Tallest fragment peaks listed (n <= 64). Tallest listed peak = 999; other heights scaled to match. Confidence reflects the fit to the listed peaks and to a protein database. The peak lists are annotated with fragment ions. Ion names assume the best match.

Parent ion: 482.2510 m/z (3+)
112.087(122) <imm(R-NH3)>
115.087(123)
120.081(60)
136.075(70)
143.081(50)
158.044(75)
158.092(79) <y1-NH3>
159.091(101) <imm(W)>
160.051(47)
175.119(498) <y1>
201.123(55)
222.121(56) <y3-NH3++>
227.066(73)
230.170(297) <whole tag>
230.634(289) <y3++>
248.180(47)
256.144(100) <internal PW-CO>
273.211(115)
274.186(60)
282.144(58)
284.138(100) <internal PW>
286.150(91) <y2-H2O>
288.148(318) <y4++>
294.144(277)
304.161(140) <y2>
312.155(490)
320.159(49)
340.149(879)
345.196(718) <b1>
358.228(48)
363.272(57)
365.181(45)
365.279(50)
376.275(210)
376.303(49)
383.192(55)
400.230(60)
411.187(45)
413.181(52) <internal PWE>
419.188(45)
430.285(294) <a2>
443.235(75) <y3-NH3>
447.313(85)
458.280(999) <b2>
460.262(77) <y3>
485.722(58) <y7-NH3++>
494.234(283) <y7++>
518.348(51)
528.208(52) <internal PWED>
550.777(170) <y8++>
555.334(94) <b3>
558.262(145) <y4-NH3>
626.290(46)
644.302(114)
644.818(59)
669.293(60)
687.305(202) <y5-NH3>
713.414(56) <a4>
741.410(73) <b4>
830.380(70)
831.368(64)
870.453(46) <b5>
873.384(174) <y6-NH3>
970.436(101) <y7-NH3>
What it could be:
1. (+229.16)-DLPWEDRER (99%)
Calculated mass: 1443.7309 Da | Matched intensity: 61% | Backbone bonds with an ion: 8 of 8 | Protein's organism: Chlamydomonas reinhardtii | Measured neutral mass: 1443.731 Da | Order not shown by the fragments: none

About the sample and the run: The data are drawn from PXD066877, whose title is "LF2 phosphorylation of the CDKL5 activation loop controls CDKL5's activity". In terms of species, the sample is from Chlamydomonas reinhardtii. Conditions of this sample: method: TMT 6-plex, Q Exactive Plus. The sample was digested using trypsin. Fragmentation method: HCD.